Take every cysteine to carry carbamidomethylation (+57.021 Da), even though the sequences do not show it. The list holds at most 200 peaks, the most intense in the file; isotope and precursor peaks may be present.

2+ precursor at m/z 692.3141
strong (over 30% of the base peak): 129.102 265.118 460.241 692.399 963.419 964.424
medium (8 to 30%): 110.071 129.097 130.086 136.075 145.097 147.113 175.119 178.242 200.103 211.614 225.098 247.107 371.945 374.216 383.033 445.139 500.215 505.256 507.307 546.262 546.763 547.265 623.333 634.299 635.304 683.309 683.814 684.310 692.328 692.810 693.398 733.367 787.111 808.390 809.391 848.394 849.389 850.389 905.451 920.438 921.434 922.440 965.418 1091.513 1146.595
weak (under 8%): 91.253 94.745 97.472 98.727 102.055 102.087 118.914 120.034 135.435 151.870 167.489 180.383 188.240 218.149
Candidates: {"EYKDDVEMAQR": 0.99}
Modified residues: none
Chemical formula: C57H90N16O22S
Theoretical neutral mass: 1382.6136 Da
Error: +0.0 ppm
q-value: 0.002
Measured neutral mass: 1382.614 Da
Peptide ends: one end was not made by the enzyme
Matched peaks: y8 = 963.419; y8 iso1 = 964.424; a2 = 265.118; y9^2+ = 546.262; y5 = 634.299; y9^2+ iso1 = 546.763; y1 = 175.119; y4 = 505.256; y6 = 733.367; precursor-H2O^2+ iso1 = 683.814; y3 = 374.216; y7 = 848.394; precursor-H2O^2+ = 683.309; precursor-H2O^2+ iso2 = 684.310; y9 = 1091.513; int(AQ) = 200.103; y9^2+ iso2 = 547.265; y5 iso1 = 635.304; immonium Y = 136.075; a1 = 102.055

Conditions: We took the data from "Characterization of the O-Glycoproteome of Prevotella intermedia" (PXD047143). Taxonomy: Prevotella intermedia ATCC 25611 = DSM 20706. Experimental condition: strain: ATCC 25611. The proteins underwent trypsin digestion. Acquisition: HCD on Orbitrap Fusion Lumos.